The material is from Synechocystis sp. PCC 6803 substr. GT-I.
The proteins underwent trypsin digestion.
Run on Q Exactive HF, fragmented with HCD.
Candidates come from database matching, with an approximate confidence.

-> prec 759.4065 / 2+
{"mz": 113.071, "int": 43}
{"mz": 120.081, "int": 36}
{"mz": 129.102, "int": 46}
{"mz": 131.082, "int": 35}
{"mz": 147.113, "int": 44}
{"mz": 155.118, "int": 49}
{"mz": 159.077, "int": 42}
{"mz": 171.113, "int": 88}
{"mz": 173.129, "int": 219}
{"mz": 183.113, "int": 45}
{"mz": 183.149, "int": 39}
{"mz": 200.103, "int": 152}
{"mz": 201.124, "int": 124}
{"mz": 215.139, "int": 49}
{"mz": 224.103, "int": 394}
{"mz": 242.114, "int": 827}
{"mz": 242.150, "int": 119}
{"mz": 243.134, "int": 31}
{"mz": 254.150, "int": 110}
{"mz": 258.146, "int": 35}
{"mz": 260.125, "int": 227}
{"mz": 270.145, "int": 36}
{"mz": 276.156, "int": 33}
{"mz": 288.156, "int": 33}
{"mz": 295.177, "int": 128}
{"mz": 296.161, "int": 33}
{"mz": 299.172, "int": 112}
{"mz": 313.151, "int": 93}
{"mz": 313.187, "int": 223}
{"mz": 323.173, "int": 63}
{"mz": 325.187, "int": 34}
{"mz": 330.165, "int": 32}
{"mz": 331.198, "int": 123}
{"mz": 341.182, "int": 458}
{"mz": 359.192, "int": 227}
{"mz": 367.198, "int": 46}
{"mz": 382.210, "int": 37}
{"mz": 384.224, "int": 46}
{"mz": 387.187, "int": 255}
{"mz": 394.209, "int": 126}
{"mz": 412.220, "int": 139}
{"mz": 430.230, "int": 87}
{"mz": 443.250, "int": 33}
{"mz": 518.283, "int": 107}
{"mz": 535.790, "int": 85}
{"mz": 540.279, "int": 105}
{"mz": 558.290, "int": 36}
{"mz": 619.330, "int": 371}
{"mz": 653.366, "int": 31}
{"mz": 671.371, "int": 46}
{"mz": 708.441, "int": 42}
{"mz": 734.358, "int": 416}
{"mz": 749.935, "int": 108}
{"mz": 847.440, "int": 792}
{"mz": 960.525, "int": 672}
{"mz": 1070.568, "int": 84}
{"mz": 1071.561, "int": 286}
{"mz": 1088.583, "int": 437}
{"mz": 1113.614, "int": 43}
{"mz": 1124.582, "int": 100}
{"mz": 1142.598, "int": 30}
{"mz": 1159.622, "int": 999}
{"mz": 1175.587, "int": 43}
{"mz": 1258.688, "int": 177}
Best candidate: ASTVAQIIDTLT[+27.9949]EK
Certainty: 90%
Modified residues: formylation on T12
Elemental formula: C65H112N16O25
Monoisotopic mass: 1516.7985 Da
Cleavages seen: 12 of 13
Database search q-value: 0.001
From protein: ATP synthase subunit alpha (atpA, P27179)
Position in protein: 203-216
Residues the ladder does not order: A1-S2
Annotation: 129.102 = y1-H2O, 131.082 = a2, 147.113 = y1, 159.077 = b2, 171.113 = internal VA, 173.129 = internal TV-CO, 183.113 = internal TV-H2O, 200.103 = internal AQ, 201.124 = internal TV, 215.139 = internal TL, 242.114 = b3-H2O, 242.150 = internal QI, 243.134 = internal LT[+27.9949], 258.146 = y2-H2O, 260.125 = b3, 270.145 = internal STV-H2O, 276.156 = y2, 288.156 = internal STV, 299.172 = internal VAQ, 313.187 = internal AQI, 330.165 = internal IDT, 331.198 = a4, 341.182 = b4-H2O, 359.192 = b4, 387.187 = y3-H2O, 412.220 = b5-H2O, 430.230 = b5, 443.250 = internal IIDT, 518.283 = y4, 535.790 = y9-H2O²⁺, 540.279 = b6-H2O, 558.290 = b6, 619.330 = y5, 653.366 = b7-H2O, 671.371 = b7, 734.358 = y6, 847.440 = y7, 960.525 = y8, 1070.568 = y9-H2O, 1071.561 = y9-NH3, 1088.583 = y9, 1113.614 = b11, 1142.598 = y10-NH3, 1159.622 = y10, 1258.688 = y11